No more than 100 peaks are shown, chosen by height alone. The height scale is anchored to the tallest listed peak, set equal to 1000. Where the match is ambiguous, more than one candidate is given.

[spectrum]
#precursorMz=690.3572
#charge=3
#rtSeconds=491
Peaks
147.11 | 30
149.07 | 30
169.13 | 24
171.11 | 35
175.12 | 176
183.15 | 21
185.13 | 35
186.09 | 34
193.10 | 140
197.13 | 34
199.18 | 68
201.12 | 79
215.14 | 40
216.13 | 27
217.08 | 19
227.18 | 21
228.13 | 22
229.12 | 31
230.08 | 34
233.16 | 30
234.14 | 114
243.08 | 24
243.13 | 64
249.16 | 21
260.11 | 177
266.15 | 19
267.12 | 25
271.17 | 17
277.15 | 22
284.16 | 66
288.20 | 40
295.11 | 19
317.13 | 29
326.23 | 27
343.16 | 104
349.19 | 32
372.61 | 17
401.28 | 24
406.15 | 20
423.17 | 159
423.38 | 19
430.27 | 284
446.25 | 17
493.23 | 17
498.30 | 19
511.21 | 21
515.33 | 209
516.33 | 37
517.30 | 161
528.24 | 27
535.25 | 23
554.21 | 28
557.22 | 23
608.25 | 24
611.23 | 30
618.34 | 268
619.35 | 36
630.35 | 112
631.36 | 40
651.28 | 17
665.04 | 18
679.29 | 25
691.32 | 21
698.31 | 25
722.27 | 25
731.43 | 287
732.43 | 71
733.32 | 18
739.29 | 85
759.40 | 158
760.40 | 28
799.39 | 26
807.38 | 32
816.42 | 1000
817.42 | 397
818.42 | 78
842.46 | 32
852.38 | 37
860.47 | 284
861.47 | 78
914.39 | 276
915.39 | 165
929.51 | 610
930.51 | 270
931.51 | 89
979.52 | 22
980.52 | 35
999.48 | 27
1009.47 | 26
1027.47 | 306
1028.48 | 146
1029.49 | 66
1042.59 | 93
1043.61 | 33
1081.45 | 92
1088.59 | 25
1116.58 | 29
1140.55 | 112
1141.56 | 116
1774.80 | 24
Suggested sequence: (+57.02)-YKGEYSELIIGEDNLIR, probability 55%; YK(+57.02)GEYSELIIGEDNLIR, probability 10%; something unlisted, probability 35%
Neutral mass: 2068.050 Da
Matched peaks under the best match:
171.11 internal-IG
175.12 y1
193.10 a1
199.18 internal-LI-CO
215.14 internal-EL-CO
217.08 internal-SE
227.18 internal-LI
228.13 internal-NL
230.08 internal-DN
243.13 internal-EL
271.17 y2-NH3
288.20 y2
343.16 internal-DNL
349.19 b2
401.28 y3
493.23 internal-YSEL
498.30 y4-NH3
515.33 y4
516.33 y4 iso1
535.25 b4
630.35 y5
631.36 y5 iso1
698.31 b5
759.40 y6
760.40 y6 iso1
799.39 y7-NH3
816.42 y7
817.42 y7 iso1
818.42 y7 iso2
914.39 b7
915.39 b7 iso1
929.51 y8
930.51 y8 iso1
931.51 y8 iso2
999.48 a8
1009.47 b8-H2O
1027.47 b8
1028.48 b8 iso1
1029.49 b8 iso2
1042.59 y9
1140.55 b9

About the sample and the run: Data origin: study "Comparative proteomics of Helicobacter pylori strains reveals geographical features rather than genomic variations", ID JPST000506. Recorded for this sample: organism: Helicobacter pylori. For digestion, trypsin was used.